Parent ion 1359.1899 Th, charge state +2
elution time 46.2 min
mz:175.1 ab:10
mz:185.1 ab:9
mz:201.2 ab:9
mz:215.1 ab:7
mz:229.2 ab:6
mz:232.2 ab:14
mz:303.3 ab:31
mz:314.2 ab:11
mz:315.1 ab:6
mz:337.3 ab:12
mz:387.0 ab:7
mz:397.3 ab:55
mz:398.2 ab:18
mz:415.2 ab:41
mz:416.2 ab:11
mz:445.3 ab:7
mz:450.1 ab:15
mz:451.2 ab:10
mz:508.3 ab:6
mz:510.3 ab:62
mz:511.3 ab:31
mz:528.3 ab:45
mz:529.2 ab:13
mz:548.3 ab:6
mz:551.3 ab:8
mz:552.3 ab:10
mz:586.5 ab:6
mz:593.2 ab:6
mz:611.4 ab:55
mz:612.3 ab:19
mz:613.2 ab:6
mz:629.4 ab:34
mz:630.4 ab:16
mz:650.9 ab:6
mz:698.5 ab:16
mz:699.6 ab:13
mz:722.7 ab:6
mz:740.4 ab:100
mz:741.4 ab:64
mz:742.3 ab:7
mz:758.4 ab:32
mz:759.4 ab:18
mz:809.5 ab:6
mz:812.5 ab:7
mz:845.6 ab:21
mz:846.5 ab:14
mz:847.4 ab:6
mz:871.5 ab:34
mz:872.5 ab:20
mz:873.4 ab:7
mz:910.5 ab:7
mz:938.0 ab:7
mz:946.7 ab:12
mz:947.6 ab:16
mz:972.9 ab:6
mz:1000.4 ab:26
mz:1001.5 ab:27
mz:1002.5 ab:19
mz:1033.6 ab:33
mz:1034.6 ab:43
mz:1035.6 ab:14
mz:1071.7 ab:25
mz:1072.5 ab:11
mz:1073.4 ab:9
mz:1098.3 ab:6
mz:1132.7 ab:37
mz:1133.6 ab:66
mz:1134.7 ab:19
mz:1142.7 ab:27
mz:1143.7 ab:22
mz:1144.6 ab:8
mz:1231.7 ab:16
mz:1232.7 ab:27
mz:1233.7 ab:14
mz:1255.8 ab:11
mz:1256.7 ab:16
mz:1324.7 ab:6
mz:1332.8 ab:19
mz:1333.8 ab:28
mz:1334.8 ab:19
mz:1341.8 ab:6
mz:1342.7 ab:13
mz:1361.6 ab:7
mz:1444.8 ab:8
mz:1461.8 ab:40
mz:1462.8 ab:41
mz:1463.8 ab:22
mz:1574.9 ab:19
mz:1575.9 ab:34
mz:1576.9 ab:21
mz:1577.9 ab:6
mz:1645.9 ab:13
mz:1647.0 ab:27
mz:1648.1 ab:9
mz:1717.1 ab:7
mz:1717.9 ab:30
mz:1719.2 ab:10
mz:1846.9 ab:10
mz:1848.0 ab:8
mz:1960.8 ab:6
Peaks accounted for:
y1: 175.1
y2-NH3: 215.1
y2: 232.2
y3: 303.3
b4: 416.2
y5: 551.3
b6: 630.4
y6: 698.5
b7: 759.4
y7: 845.6
y7 iso1: 846.5
b8: 872.5
b8 iso1: 873.4
y8: 946.7
b9: 1001.5
b9 iso1: 1002.5
y9: 1033.6
y10: 1132.7
y21-H2O^2: 1142.7
y11: 1231.7
b12: 1256.7
y12: 1332.8
y13-NH3: 1444.8
y13: 1461.8
y13 iso1: 1462.8
y14: 1574.9
y15: 1645.9
y16: 1717.1
Assignment: [+43.0058]-AAETLTELEAAIETVVSTFFTFAGR
Estimated confidence: 85%
Alternatives: other (confidence 15%)
Monoisotopic mass: 2716.3596 Da | Precursor mass error: +2.1 ppm | Backbone bonds with an ion: 19 of 24 | Source protein: Protein S100-A13 (S100a13, P97352) | Location: 2-26 | Organism: Mus musculus

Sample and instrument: The biological source of the sample is Mus musculus. Sample conditions: strain: C57BL/6J; material: sciatic nerve myelin fraction (pooled nerves); extract: myelin isolated by sucrose gradient ultracentrifugation. Protease used: trypsin. Instrument = Orbitrap Fusion Lumos; fragmentation = HCD. MS2 resolution: low (0.5 m/z tolerance).